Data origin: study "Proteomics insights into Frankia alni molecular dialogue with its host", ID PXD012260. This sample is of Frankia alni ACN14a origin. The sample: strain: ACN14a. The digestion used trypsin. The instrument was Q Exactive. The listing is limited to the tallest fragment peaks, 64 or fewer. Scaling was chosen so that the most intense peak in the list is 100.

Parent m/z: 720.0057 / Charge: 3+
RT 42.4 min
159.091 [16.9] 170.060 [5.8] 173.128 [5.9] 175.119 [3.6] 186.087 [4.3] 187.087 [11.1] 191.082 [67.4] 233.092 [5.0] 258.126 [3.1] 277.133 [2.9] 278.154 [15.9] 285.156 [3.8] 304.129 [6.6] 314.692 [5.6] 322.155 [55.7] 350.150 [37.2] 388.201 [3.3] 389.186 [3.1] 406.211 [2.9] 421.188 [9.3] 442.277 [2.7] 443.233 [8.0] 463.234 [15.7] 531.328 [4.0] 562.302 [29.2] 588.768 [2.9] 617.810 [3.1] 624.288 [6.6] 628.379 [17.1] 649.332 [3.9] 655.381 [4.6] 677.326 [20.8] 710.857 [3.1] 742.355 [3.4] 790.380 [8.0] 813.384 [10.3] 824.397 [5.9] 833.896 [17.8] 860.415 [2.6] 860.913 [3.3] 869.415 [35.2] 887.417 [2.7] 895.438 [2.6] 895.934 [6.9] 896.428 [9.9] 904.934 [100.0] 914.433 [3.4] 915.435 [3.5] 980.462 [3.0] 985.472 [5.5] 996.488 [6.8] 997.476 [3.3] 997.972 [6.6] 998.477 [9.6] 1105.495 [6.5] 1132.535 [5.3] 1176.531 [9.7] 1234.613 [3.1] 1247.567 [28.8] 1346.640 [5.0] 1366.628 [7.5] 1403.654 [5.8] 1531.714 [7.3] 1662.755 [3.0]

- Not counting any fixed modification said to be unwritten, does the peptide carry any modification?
  None.

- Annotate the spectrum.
  159.091 -> Imm-W | 186.087 -> internal-GQ | 258.126 -> internal-WA | 278.154 -> y2 | 285.156 -> internal-VGQ | 322.155 -> a2 | 350.150 -> b2 | 388.201 -> y3-H2O | 389.186 -> y3-NH3 | 406.211 -> y3 | 421.188 -> b3 | 463.234 -> y4 | 562.302 -> y5 | 677.326 -> y6 | 790.380 -> y15 2+ | 824.397 -> y7 | 833.896 -> y16 2+ | 860.415 -> y17-H2O 2+ | 860.913 -> y17-H2O 2+ isotope | 869.415 -> y17 2+ | 895.438 -> y8 | 895.934 -> y18-H2O 2+ | 896.428 -> y18-NH3 2+ | 904.934 -> y18 2+ | 996.488 -> y9 | 997.972 -> y19 2+ | 998.477 -> y19 2+ isotope | 1366.628 -> y13

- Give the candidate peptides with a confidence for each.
  YWAASGRPGTDTAFDVGQMK
Estimated probability: 0.99

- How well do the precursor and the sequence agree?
  That is an error of +0.2 ppm, since the calculated m/z is 720.0056.

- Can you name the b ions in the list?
  b2 and b3.

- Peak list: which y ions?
  y2, y3, y4, y5, y6, y7, y8, y9, y13, y15, y16, y17, y18 and y19.

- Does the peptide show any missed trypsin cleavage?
  No.